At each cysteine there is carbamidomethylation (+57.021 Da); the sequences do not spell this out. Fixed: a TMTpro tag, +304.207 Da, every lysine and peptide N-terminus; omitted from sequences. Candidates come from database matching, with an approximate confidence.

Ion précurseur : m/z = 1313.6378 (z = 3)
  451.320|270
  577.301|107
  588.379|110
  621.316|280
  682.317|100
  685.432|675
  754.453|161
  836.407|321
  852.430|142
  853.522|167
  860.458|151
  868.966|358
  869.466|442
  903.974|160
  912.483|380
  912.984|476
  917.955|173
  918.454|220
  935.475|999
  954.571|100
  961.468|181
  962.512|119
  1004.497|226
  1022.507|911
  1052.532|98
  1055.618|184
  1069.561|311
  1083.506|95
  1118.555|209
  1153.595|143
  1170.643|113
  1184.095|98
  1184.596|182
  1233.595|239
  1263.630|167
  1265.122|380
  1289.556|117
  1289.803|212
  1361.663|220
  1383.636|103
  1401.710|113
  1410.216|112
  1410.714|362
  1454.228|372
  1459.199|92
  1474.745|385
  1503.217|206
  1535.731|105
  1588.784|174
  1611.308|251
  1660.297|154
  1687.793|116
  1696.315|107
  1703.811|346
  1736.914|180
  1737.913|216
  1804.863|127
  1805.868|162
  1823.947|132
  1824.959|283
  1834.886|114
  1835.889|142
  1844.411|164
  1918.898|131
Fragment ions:
y1: 451.320
y2: 588.379
y3: 685.432
y4: 852.430
y7: 1153.595
y7^2: 577.301
y13: 1834.886
y13^2: 917.955
y14^2: 961.468
y17^2: 1118.555
y23^2: 1459.199
b3: 621.316
b5: 836.407
b6: 935.475
b7: 1022.507
b9: 1233.595
b10: 1361.663
b11: 1474.745
b12: 1588.784
b13: 1703.811
b14: 1804.863
b15: 1918.898
y4-98: 754.453
y5-98: 853.522
y6-98: 954.571
y7-98: 1055.618
y8-98: 1170.643
y13-98: 1736.914
y13-98^2: 868.966
y14-98: 1823.947
y14-98^2: 912.483
y17-98^2: 1069.561
y19-98^2: 1184.095
y23-98^2: 1410.216
b6-17: 918.454
b7-18: 1004.497
int PNQIND: 682.317
y13-98^2 iso1: 869.466
y14-98^2 iso1: 912.984
y19-98^2 iso1: 1184.596
y23-98^2 iso1: 1410.714
y13-98 iso1: 1737.913
b14 iso1: 1805.868
y14-98 iso1: 1824.959
y13 iso1: 1835.889
Top candidate: SNDTNVSPNQINDTNVSPNQINDTTVS(ph)PHK
Match confidence: 99%
Alternatives: none close
PTMs: phosphorylation on S27; Protein match: Proteasome activator complex subunit 4, putative (PF3D7_0812100, Q8IAV6); Stretches of unproven order: S1-D3, T4-N5, P8-N9, P18-D23, T24-V26

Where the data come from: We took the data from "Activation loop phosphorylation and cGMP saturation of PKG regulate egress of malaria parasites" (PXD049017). The biological source of the sample is Plasmodium falciparum 3D7. Conditions of this sample: strain: 3D7; material: schizonts; treatment: compound 2 for 2 h then washout for 15 min; extract: phosphopeptides (SMOAC TiO2 and Fe-NTA), high pH reversed-phase fraction; tmt mix: PKG-GFP control, pkg T695A and pkg T695E lines (rapamycin treated), 3 biological x 2 technical replicates; fraction: 4. The proteins had been digested by trypsin. Run on Orbitrap Eclipse, fragmented with CID.